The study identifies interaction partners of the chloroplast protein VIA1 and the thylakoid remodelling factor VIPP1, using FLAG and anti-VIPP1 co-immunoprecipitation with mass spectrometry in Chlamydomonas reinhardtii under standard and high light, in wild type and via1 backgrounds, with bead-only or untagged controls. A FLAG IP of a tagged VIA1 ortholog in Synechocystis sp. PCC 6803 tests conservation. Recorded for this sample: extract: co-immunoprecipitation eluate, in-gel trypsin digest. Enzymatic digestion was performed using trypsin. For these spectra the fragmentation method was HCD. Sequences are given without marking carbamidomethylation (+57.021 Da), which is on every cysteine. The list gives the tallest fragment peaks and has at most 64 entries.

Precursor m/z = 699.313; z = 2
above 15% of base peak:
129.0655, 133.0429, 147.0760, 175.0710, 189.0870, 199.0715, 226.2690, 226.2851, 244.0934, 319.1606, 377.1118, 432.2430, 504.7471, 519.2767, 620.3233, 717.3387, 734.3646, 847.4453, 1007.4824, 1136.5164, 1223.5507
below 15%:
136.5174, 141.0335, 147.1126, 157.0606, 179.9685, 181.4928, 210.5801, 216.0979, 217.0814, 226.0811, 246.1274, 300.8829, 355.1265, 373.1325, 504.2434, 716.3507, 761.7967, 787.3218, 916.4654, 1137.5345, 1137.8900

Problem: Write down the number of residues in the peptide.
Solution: Number of residues: 13.

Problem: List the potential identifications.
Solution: SSSECLNTSLGDK (confidence 99%)

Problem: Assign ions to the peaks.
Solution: 133.0429 immonium C(cam), 147.0760 a2+, 147.1126 y1+, 157.0606 b2-H2O+, 175.0710 b2+, 189.0870 int TS, 199.0715 int SE-H2O, 216.0979 int NT, 217.0814 int SE, 244.0934 b3-H2O+, 319.1606 y3+, 373.1325 b4-H2O+, 377.1118 int SEC, 432.2430 y4+, 504.2434 y9++, 519.2767 y5+, 620.3233 y6+, 716.3507 y7-H2O+, 717.3387 y7-NH3+, 734.3646 y7+, 847.4453 y8+, 1007.4824 y9+, 1136.5164 y10+, 1223.5507 y11+

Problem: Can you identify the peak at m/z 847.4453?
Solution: The ion at m/z 847.4453 is y8+, corresponding to the last 8 residues (LNTSLGDK), charge 1+.

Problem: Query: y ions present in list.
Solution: y1, y3, y4, y5, y6, y7, y8, y9, y10 and y11.

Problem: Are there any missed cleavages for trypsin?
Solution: No.